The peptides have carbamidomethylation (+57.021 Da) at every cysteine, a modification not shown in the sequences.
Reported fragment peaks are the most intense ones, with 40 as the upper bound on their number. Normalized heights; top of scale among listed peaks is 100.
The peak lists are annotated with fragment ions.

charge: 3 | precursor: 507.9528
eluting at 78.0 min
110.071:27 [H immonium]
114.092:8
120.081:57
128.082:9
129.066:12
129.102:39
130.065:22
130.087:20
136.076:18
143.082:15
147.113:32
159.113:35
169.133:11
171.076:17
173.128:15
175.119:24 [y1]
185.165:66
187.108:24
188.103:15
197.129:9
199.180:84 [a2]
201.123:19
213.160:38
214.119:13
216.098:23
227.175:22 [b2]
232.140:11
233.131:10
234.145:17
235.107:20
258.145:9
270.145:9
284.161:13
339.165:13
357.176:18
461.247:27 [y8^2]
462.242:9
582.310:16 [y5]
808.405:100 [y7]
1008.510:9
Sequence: IISVTSLPEGHNVR
Probability: 90%
Mods: none
Calculated monoisotopic mass: 1520.8311 Da
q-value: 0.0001
Protein: Adipose-secreted signaling protein (adissp, B5FX50)
Residues: 96-109
Measured neutral mass: 1520.837 Da
Order not shown by the fragments: S3-S6, P8-E9, G10-V13

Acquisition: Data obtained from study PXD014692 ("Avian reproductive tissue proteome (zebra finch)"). Organism(s): Taeniopygia guttata. Sample conditions: run type: fraction series; extract: RIPA buffer protein extract, SDS-PAGE in-gel tryptic digest. Digest: trypsin. Instrument = Q Exactive; fragmentation = HCD.